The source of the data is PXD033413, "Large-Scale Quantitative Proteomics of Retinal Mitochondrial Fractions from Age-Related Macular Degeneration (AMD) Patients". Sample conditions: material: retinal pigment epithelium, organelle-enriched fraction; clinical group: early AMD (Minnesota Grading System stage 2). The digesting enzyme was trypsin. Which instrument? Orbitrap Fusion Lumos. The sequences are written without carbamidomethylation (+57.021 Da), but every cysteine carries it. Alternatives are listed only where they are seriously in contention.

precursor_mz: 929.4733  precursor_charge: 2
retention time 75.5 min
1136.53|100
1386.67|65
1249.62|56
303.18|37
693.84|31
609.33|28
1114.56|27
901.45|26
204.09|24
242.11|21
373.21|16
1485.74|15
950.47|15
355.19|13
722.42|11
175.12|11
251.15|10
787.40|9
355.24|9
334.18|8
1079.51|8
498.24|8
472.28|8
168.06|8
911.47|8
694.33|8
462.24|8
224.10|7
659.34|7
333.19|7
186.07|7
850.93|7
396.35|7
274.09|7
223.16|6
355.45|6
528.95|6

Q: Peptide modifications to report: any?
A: Modifications to report: none.

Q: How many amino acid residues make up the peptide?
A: It has 18 residues.

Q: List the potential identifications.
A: ASTLVHLGEYQAAVDGAR - firm, 99%

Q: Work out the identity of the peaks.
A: y1 = 175.12; HL-CO internal = 223.16; b3-H2O = 242.11; HL internal = 251.15; y3 = 303.18; b4-H2O = 355.19; b4 = 373.21; b5 = 472.28; b6 = 609.33; y7 = 659.34; y13²⁺ = 693.84; b7 = 722.42; y8 = 787.40; y9 = 950.47; y10 = 1079.51; y11 = 1136.53; y12 = 1249.62; y13 = 1386.67; y14 = 1485.74

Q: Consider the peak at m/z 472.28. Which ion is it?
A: The peak at m/z 472.28 is assigned to b5, which represents the first 5 residues (ASTLV), charge 1+.

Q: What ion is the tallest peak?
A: That peak, m/z 1136.53, is y11: the last 11 residues (GEYQAAVDGAR), charge 1+.

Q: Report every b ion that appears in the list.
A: b4, b5, b6 and b7.

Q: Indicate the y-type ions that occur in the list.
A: y1, y3, y7, y8, y9, y10, y11, y12, y13 and y14.